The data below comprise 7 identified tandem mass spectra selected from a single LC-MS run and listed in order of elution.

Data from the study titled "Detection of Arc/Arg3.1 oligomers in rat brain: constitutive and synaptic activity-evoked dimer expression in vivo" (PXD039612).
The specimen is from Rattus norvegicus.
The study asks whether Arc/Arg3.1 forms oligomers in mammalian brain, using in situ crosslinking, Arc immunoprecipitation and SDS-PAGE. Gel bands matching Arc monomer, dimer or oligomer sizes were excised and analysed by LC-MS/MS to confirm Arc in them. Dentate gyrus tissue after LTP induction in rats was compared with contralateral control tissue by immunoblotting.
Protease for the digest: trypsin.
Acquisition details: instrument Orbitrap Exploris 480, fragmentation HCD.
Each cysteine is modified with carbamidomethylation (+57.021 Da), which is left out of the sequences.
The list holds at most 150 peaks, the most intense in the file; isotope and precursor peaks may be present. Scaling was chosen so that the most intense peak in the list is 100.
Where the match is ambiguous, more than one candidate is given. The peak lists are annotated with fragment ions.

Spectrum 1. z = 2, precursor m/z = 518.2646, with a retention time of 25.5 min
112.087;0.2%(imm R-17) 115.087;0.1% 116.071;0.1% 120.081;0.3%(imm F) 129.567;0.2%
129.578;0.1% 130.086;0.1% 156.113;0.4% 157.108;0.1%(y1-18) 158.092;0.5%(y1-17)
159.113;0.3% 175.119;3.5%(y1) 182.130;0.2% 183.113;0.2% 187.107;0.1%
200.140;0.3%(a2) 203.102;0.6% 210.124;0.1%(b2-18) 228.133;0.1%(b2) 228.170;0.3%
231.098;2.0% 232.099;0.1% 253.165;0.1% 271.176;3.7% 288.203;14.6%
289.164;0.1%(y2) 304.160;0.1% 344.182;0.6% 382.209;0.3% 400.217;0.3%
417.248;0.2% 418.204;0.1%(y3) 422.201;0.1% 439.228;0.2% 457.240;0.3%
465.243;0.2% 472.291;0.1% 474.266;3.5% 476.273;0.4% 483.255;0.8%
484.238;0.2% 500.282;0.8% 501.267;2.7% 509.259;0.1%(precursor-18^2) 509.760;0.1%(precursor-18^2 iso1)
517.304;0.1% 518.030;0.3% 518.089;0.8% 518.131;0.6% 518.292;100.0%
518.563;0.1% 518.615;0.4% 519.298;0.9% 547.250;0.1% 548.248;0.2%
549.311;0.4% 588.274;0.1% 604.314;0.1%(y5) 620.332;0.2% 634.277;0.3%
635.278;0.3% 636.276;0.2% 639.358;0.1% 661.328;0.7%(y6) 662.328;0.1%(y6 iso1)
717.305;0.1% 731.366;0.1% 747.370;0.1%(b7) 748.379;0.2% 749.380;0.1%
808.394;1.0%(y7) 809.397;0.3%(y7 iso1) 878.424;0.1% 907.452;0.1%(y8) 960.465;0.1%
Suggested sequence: QVFGSVENR [0.90]
Theoretical neutral mass: 1034.5145 Da
Backbone bonds with an ion: 7 of 8
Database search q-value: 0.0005
Measured neutral mass: 1034.515 Da

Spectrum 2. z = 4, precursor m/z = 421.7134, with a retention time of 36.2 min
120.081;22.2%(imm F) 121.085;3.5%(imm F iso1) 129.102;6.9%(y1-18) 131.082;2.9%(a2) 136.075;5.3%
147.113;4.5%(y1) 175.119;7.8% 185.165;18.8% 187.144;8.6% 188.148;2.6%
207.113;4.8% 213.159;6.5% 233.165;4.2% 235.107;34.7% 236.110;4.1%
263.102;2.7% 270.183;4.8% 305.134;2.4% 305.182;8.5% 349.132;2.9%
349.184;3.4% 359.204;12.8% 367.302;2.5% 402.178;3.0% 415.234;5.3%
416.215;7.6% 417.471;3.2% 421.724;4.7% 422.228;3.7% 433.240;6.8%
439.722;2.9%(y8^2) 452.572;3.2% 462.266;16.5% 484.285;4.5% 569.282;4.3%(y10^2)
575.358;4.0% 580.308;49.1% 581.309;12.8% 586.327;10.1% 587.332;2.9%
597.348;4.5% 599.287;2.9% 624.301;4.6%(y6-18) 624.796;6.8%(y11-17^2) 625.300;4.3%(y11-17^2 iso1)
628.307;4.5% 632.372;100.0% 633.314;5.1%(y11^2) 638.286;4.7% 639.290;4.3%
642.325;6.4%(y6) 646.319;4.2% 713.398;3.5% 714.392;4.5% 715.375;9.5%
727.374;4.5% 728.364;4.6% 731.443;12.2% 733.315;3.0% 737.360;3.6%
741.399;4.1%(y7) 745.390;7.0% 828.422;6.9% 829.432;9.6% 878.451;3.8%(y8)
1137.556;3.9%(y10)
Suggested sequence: ASFLQCVHVAEGHTK [0.90]
Theoretical neutral mass: 1682.8199 Da
Backbone bonds with an ion: 6 of 14
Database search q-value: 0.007
Measured neutral mass: 1682.824 Da

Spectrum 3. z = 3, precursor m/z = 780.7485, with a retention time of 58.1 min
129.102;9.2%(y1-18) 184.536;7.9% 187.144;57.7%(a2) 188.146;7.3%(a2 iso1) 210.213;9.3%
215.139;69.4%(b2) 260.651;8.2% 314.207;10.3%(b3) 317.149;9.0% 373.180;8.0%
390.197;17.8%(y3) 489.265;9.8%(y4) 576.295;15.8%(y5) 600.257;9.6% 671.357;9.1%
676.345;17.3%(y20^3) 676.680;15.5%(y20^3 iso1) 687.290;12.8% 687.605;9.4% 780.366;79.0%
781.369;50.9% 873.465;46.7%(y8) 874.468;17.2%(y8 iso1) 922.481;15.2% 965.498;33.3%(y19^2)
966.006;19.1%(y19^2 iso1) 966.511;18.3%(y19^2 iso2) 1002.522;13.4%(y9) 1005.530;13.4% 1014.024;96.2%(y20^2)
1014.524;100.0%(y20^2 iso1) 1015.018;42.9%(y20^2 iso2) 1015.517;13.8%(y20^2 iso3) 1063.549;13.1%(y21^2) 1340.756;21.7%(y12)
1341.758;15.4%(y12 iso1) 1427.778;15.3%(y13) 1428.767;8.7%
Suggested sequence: TLVPSGSAAESPLKEPSLSVQDK [0.90]
Theoretical neutral mass: 2339.2220 Da
Backbone bonds with an ion: 10 of 22
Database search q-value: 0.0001
Measured neutral mass: 2339.224 Da

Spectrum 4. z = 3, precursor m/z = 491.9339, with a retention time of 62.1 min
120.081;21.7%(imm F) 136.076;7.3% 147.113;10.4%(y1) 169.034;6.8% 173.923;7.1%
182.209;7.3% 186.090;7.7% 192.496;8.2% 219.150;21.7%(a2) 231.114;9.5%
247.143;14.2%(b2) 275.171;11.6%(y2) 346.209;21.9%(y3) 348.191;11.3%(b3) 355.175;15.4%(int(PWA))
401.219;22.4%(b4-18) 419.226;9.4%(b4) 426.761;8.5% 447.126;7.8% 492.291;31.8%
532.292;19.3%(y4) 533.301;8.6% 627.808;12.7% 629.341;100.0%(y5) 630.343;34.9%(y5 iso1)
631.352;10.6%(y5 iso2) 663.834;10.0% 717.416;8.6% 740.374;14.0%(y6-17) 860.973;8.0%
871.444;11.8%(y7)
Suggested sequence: VFTAIANQPWAQK [0.99]
Theoretical neutral mass: 1472.7776 Da
Backbone bonds with an ion: 9 of 12
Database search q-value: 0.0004
Measured neutral mass: 1472.780 Da

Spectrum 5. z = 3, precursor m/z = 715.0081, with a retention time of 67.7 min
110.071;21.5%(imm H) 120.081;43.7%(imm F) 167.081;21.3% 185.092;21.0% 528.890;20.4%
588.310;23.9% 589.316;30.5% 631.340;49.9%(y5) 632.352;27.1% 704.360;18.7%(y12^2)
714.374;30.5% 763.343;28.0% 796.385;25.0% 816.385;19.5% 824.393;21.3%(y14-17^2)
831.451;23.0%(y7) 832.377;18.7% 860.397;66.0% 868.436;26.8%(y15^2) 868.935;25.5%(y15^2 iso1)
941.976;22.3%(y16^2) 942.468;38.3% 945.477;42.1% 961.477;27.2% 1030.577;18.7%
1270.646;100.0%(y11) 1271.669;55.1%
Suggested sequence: EMFAQEHPEVNSLEEVVR [0.90]
Theoretical neutral mass: 2142.0052 Da
Backbone bonds with an ion: 6 of 17
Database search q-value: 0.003
Measured neutral mass: 2142.002 Da

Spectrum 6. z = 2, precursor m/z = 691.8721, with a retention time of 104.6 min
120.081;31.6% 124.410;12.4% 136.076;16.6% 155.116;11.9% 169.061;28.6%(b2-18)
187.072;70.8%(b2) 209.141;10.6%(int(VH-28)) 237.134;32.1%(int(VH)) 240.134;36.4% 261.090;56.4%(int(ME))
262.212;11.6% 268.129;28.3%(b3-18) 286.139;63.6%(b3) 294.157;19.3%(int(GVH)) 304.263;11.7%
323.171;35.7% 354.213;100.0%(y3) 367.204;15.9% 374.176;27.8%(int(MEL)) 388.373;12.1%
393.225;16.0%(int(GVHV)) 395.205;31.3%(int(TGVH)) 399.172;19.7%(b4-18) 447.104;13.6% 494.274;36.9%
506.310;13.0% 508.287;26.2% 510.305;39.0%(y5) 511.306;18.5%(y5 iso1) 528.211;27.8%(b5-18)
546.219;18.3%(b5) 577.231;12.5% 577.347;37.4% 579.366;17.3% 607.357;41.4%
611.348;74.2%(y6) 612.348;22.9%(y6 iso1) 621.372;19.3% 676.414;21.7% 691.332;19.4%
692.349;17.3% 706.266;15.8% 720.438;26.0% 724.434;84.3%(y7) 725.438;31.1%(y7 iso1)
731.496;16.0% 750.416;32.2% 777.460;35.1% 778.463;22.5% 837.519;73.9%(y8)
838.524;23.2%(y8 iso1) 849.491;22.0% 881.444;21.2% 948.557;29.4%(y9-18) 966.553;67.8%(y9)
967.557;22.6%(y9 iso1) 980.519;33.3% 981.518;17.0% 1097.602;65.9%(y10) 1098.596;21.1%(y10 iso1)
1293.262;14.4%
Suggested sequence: EGVMELLTGVHVV [0.99]
Theoretical neutral mass: 1381.7275 Da
Backbone bonds with an ion: 8 of 12
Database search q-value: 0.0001
Measured neutral mass: 1381.730 Da

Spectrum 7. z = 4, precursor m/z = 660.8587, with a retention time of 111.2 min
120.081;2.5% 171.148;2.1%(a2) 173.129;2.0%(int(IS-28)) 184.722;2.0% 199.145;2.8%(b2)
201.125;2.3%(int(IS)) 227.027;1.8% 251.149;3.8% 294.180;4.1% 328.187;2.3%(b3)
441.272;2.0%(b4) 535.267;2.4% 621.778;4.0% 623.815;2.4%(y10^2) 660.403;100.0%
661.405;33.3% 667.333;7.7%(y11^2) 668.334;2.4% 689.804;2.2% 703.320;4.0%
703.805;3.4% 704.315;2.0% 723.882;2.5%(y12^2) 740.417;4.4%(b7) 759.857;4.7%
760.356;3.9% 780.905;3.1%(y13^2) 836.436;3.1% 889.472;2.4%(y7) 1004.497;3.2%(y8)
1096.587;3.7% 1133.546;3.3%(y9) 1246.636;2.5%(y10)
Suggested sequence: VVELLADIVQNISLEDSQIEKER [0.99]
Theoretical neutral mass: 2639.4018 Da
Backbone bonds with an ion: 11 of 22
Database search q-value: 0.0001
Measured neutral mass: 2639.406 Da